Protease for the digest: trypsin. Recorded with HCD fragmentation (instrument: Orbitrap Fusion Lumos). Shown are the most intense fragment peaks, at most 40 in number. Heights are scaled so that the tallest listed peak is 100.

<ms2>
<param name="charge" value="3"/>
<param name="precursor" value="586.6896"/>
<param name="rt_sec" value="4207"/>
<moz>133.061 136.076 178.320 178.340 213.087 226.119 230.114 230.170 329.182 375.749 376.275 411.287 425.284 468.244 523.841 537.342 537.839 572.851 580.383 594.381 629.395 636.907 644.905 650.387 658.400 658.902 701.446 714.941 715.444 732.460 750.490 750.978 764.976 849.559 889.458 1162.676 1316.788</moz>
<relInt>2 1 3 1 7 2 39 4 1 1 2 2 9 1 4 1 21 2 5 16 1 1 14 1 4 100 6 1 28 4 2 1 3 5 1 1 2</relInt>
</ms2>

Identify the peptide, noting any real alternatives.
[TMT6plex]-YK[TMT6plex]VPQLEIVPN
Confidence in the match: secure, 99%

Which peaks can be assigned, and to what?
y1 = 133.061, y2 = 230.114, y3 = 329.182, b2 = 750.490, b2++ = 375.749, b3 = 849.559, b3++ = 425.284, b5++ = 537.839, b6++ = 594.381, b7 = 1316.788, b7++ = 658.902, b8++ = 715.444, b9++ = 764.976, y2-NH3 = 213.087, b7-NH3++ = 650.387, int PQ = 226.119, int PQLE = 468.244, Y immonium = 136.076, intact tag = 230.170

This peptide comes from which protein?
Alpha-S1-casein (CSN1S1, P02662, Bos taurus), residues 119 to 129.

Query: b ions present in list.
b2, b3, b5, b6, b7, b8 and b9.

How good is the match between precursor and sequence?
Calculated m/z: 586.6904; error: -1.3 ppm.

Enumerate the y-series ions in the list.
y1, y2 and y3.